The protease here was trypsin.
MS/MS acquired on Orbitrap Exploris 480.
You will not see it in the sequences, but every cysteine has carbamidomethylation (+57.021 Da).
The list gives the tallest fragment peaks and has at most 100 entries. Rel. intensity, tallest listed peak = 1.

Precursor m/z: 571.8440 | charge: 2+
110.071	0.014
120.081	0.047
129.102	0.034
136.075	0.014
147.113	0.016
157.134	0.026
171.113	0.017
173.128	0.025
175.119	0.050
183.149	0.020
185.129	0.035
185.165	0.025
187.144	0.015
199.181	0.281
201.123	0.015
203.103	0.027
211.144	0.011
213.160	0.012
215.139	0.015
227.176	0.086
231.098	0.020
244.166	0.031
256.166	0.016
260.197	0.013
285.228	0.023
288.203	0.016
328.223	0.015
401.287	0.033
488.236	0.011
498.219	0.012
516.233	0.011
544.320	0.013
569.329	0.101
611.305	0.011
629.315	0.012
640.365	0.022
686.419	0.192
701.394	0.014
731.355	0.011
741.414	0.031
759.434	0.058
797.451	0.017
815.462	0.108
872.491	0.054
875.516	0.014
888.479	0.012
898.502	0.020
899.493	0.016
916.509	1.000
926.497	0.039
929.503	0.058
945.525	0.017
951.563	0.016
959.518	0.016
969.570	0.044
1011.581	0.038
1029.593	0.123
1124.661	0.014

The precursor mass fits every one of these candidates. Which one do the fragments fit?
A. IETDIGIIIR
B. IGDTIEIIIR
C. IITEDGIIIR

The peptide is IITEDGIIIR (C). Matched b and y ions: 5 for A, 6 for B and 10 for C.

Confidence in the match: confident
Peak identities: int GI (171.113); y1 (175.119); int IT-CO (187.144); a2 (199.181); int TE-CO (203.103); int IT (215.139); b2 (227.176); int TE (231.098); y2 (288.203); b3 (328.223); y3 (401.287); b6-H2O (611.305); b6 (629.315); y6 (686.419); y7-H2O (797.451); y7 (815.462); y8-H2O (898.502); y8 (916.509); y9-H2O (1011.581); y9 (1029.593)